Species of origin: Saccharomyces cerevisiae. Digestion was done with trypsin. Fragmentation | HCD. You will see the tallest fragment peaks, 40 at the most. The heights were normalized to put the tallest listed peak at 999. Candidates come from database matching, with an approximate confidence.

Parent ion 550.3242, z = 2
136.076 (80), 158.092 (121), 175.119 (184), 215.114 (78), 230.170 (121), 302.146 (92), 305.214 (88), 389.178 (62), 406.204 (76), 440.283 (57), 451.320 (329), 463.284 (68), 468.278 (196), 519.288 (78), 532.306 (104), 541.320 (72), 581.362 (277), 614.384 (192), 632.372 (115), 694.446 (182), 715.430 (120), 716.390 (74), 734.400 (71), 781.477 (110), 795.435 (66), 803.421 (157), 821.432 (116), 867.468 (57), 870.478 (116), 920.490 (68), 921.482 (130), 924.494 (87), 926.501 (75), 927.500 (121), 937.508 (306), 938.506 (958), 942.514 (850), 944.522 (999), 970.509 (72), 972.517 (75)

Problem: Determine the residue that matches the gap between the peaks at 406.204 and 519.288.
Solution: Measured gap 113.084 versus residue mass 113.084: a match to leucine or isoleucine (L/I).

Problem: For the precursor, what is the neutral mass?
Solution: 1098.634 Da [(m/z − 1.00728) × 2].

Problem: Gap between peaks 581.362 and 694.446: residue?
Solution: Here the gap is 113.084, a match for leucine or isoleucine (L/I) with its residue mass of 113.084.

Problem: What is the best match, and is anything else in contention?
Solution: [TMTpro]-YLLSSGR (confidence 0.99)

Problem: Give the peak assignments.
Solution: y1 175.119, y4 406.204, y5 519.288, y6 632.372, b1 468.278, b2 581.362, b3 694.446, b4 781.477, y1-NH3 158.092, y2-NH3 215.114, y3-NH3 302.146, y4-NH3 389.178, a1 440.283, precursor-H2O^2 541.320, immonium Y 136.076, cleaved tag 305.214